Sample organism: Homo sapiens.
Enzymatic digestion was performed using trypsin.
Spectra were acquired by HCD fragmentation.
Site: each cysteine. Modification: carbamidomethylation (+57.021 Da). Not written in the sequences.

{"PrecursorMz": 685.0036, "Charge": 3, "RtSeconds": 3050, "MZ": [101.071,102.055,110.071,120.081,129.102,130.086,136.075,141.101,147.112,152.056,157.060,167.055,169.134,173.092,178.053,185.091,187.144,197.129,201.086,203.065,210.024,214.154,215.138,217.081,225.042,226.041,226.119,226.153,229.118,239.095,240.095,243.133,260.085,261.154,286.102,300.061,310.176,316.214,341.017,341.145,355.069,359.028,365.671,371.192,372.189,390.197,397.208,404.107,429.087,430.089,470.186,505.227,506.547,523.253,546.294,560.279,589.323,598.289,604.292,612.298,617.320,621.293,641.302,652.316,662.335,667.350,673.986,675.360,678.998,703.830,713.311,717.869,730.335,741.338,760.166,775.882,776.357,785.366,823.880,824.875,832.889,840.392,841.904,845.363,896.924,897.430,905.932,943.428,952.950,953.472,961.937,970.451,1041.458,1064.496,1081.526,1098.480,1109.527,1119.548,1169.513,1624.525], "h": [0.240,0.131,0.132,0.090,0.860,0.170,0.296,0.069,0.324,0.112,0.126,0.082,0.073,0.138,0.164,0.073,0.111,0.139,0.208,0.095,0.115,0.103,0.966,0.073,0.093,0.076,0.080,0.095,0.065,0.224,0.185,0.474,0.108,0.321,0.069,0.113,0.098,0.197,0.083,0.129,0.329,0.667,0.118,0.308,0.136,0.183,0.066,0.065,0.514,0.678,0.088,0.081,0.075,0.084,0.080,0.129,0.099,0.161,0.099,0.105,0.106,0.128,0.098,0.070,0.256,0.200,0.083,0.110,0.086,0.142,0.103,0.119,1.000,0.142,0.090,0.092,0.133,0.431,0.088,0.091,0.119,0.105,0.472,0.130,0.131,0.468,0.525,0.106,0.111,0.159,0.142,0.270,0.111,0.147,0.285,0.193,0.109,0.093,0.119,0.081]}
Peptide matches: {"LEQLYNRYKDPQDENK": "99%"}
Mods: none
Chemical formula: C89H137N25O31
Theoretical neutral mass: 2051.9912 Da
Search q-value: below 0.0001
Neutral mass: 2051.989 Da
Fragment ions:
101.071	immonium Q
102.055	immonium E
129.102	y1-H2O
130.086	y1-NH3
136.075	immonium Y
147.112	y1
215.138	a2
226.119	PQ internal
243.133	b2
261.154	y2
341.145	DPQ internal
365.671	y6²⁺
371.192	b3
372.189	y3-H2O
390.197	y3
470.186	PQDE internal
505.227	y4
604.292	y14³⁺
662.335	b10²⁺
678.998	precursor-H2O³⁺
703.830	y11²⁺
713.311	y6-NH3
730.335	y6
776.357	y12-H2O²⁺
785.366	y12²⁺
823.880	b13-NH3²⁺
832.889	y13-H2O²⁺
841.904	y13²⁺
845.363	y7
896.924	b14²⁺
897.430	y14-NH3²⁺
905.932	y14²⁺
961.937	y15-NH3²⁺
970.451	y15²⁺